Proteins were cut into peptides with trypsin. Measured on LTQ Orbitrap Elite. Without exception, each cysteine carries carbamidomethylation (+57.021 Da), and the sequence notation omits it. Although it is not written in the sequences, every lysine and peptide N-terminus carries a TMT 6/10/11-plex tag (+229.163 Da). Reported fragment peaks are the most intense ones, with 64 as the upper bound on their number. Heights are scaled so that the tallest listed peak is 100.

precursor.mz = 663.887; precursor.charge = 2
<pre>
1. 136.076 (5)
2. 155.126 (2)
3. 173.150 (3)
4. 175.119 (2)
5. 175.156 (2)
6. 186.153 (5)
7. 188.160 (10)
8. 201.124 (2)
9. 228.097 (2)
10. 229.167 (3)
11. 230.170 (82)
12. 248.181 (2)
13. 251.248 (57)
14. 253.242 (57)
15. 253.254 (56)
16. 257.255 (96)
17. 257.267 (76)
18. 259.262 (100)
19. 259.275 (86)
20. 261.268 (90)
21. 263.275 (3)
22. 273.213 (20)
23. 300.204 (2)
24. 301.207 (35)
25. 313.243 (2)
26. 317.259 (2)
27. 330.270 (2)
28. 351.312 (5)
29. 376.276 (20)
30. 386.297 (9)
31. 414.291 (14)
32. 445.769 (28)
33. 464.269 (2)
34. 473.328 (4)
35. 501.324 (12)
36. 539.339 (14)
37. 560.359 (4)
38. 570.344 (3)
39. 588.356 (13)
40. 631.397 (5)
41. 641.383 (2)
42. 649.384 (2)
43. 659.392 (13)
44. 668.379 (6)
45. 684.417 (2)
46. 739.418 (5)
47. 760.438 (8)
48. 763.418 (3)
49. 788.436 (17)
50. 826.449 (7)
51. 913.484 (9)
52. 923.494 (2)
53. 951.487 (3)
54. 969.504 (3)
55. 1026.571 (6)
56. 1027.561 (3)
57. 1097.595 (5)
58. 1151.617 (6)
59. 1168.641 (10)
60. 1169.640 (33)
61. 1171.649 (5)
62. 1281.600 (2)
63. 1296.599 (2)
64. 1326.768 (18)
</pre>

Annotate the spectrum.
y1 +K	376.28
y2 +Y	539.34
y3 +E	668.38
y4 +A	739.42
y5 +S	826.45
y6 +S	913.48
y7 +L	1026.57
b1 +A	301.21
b2 +L	414.29
b3 +S	501.32
b4 +S	588.36
b5 +A	659.39
b6 +E	788.44
b4-18	570.34
b5-18	641.38
a1	273.21
a2	386.30
a3	473.33
a4	560.36
a5	631.40
a6	760.44
parent	1326.77
Imm-Y	136.08
cleaved tag	230.17

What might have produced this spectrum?
- ALSSAEYK (confidence 99%)

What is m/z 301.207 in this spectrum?
m/z 301.207 is b1: the first residue (A), charge 1+.

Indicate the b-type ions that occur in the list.
b1, b2, b3, b4, b5 and b6.

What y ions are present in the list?
y1, y2, y3, y4, y5, y6 and y7.

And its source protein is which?
Piezo-type mechanosensitive ion channel component (MGAL_10B036906, A0A8B6E403), residues 2088 to 2095 (other genes whose proteins hold it: 1).